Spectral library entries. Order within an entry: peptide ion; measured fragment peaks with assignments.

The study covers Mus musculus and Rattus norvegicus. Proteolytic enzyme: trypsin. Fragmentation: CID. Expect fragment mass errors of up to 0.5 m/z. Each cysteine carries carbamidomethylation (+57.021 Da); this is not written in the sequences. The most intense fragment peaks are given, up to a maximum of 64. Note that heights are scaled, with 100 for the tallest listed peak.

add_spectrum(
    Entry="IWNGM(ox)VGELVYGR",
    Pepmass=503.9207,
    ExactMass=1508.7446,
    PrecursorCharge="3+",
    productMz=np.array([187.07, 232.05, 247.50, 300.20, 304.20, 361.15, 370.12, 387.76, 391.31, 395.16, 396.23, 399.24, 433.26, 438.53, 443.49, 446.57, 452.42, 459.30, 462.26, 464.49, 468.44, 473.19, 474.03, 475.04, 476.17, 476.80, 477.57, 479.88, 494.29, 508.86, 544.46, 549.13, 555.05, 558.44, 559.33, 575.32, 583.86, 590.59, 591.35, 600.15, 604.89, 606.03, 607.43, 608.41, 618.12, 619.03, 633.58, 635.61, 638.67, 640.05, 641.09, 642.10, 647.86, 665.51, 686.39, 717.41, 718.40, 736.51, 793.35, 886.40, 903.40, 904.42, 1016.54, 1017.57]),
    int=np.array([2.6, 6.4, 3.3, 3.4, 6.3, 12.0, 6.5, 8.3, 2.2, 43.4, 8.7, 4.5, 2.3, 2.0, 3.0, 2.2, 5.5, 3.4, 2.6, 2.4, 4.6, 10.8, 100.0, 2.2, 4.9, 2.8, 3.1, 3.1, 2.3, 8.2, 5.1, 2.3, 2.4, 34.0, 2.3, 2.5, 2.3, 2.3, 2.5, 2.4, 2.3, 5.3, 13.5, 4.0, 7.5, 2.2, 4.2, 2.1, 2.5, 8.7, 2.2, 2.7, 2.6, 2.3, 2.1, 4.5, 3.2, 6.4, 2.1, 2.3, 13.1, 5.9, 9.8, 3.9]),
    ann=["", "y2", "", "b2", "", "", "", "b7++", "", "y3", "", "", "", "", "", "", "", "", "", "", "", "", "", "", "", "", "", "", "y4", "b9++", "", "", "", "b10++", "", "", "", "", "", "", "", "y11++", "y5", "y5 iso1", "", "", "", "", "", "b11++", "", "", "", "", "", "b6", "", "y6", "y7", "", "b8", "b8 iso1", "b9", "b9 iso1"]
)
Chance of being right: 99%

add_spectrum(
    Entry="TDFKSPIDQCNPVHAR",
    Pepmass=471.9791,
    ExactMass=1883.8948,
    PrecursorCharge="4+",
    productMz=np.array([171.01, 217.06, 221.08, 249.10, 276.23, 290.32, 329.77, 338.82, 347.55, 356.15, 363.40, 366.35, 372.38, 381.36, 383.27, 385.98, 395.31, 398.24, 405.83, 409.24, 414.50, 421.45, 426.29, 427.38, 428.33, 436.32, 437.25, 440.77, 442.31, 444.53, 445.55, 482.61, 483.33, 491.38, 508.06, 531.35, 533.59, 537.42, 539.36, 540.63, 545.43, 546.40, 548.94, 549.83, 551.38, 557.17, 558.22, 569.03, 579.45, 580.51, 589.73, 590.61, 595.51, 596.71, 605.57, 650.23, 654.02, 676.43, 688.52, 693.51, 694.39, 695.31, 697.55, 698.40]),
    int=np.array([2.0, 6.1, 11.1, 7.1, 2.8, 2.1, 2.5, 4.9, 2.0, 2.2, 2.4, 3.0, 3.2, 12.1, 6.3, 2.9, 2.1, 2.1, 2.8, 1.9, 1.9, 2.0, 2.7, 11.0, 1.9, 4.0, 2.6, 2.7, 1.9, 1.8, 4.5, 7.6, 2.5, 6.7, 12.7, 6.0, 2.4, 2.8, 2.1, 2.9, 3.4, 2.1, 44.7, 2.6, 18.2, 100.0, 2.5, 2.9, 4.1, 1.9, 4.5, 2.0, 20.7, 1.9, 2.6, 1.9, 10.6, 2.6, 3.6, 2.5, 23.1, 7.7, 16.4, 2.1]),
    ann=["", "", "", "", "", "", "", "", "", "", "", "", "", "", "y3", "", "", "", "", "", "", "", "", "y7++", "", "", "", "", "", "", "", "", "", "", "b9-H2O++ or y13+++", "", "", "", "", "", "", "", "y9++", "", "a5 or y14-H2O+++", "y14+++", "", "", "", "", "", "", "y15+++", "", "", "", "y11++ or b11++", "", "", "", "", "", "y12++", ""]
)
Chance of being right: 99%